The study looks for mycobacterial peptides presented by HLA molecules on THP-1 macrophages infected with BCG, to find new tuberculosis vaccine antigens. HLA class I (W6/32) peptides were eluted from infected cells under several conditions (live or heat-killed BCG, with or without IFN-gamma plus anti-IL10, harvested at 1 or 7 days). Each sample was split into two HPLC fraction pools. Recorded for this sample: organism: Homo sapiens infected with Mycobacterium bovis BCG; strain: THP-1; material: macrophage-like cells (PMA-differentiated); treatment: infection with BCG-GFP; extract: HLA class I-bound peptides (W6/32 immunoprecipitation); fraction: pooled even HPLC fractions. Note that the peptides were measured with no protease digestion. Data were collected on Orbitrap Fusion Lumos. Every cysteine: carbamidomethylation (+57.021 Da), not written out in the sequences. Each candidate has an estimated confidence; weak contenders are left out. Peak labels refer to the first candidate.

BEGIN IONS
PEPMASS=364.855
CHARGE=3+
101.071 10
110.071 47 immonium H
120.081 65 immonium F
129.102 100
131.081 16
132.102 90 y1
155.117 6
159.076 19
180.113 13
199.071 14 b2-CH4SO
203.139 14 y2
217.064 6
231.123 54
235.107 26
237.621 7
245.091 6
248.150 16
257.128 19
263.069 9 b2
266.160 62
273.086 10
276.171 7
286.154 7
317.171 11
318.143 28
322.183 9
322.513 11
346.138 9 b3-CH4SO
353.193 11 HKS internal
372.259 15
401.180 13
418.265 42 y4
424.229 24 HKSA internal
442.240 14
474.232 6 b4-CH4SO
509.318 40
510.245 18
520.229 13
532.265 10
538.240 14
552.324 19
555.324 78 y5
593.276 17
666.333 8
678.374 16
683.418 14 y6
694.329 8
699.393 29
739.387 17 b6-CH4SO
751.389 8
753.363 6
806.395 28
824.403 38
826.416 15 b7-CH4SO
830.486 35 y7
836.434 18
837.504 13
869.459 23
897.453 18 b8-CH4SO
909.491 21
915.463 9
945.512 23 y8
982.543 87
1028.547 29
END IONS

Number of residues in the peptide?
Residue count: 9.

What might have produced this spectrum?
  M[Oxidation]DFKHKSAL (high, 99%)

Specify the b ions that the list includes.
b2.

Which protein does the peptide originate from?
Zinc finger and BTB domain-containing protein 6 (ZBTB6, Q15916, Homo sapiens), residues 389 to 397.

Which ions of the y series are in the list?
y1, y2, y4, y5, y6, y7 and y8.